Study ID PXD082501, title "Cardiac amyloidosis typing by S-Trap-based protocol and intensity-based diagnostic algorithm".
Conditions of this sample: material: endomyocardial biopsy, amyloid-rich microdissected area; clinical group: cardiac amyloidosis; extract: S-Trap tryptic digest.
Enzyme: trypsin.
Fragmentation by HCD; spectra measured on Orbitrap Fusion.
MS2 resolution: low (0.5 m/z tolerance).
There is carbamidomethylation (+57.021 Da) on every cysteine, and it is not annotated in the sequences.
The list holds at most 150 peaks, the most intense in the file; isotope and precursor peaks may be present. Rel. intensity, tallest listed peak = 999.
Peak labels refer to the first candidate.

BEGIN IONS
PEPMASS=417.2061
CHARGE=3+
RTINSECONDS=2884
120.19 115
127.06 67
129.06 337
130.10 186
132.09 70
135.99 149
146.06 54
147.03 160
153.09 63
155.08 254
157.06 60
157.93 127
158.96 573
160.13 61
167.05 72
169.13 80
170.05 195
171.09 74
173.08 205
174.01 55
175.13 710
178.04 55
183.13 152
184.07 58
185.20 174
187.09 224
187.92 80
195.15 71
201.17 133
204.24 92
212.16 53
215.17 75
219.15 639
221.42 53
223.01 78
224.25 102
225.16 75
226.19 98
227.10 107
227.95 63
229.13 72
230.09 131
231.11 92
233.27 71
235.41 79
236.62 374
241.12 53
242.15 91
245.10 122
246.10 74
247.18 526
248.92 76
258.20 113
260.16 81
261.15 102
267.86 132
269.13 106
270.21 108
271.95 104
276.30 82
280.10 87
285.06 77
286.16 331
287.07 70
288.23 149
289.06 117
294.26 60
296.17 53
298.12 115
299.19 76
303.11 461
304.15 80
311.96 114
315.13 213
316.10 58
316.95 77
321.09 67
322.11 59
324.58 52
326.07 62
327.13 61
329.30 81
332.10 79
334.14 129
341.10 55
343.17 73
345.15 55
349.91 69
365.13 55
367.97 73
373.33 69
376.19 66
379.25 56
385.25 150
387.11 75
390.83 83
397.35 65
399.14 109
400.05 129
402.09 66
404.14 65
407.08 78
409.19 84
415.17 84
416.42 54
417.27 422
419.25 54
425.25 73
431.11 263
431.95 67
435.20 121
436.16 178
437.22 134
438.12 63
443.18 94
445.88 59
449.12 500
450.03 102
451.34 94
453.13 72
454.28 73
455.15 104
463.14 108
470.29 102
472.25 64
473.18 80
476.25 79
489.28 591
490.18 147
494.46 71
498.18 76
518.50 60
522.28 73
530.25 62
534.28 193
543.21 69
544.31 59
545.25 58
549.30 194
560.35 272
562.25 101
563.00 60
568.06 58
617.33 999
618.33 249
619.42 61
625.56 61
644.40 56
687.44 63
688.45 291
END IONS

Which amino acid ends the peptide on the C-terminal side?
R = arginine.

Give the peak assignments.
- y1 +R, 175.13
- y2 +Q, 303.11
- y3 +W, 489.28
- y4 +A, 560.35
- y5 +G, 617.33
- y6 +A, 688.45
- b2 +M[Oxidation]V, 247.18
- b3 +S, 334.14
- b4 +D, 449.12
- b5 +I, 562.25
- y2-NH3, 286.16
- a2, 219.15
- imm(W), 158.96
- b4 isotope, 450.03
- y3 isotope, 490.18
- y5 isotope, 618.33

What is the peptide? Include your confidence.
M[Oxidation]VSDIAGAWQR
Est. probability: 99%

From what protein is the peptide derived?
Alpha-actinin-2 (ACTN2, P35609), residues 367 to 377.

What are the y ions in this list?
y1, y2, y3, y4, y5 and y6.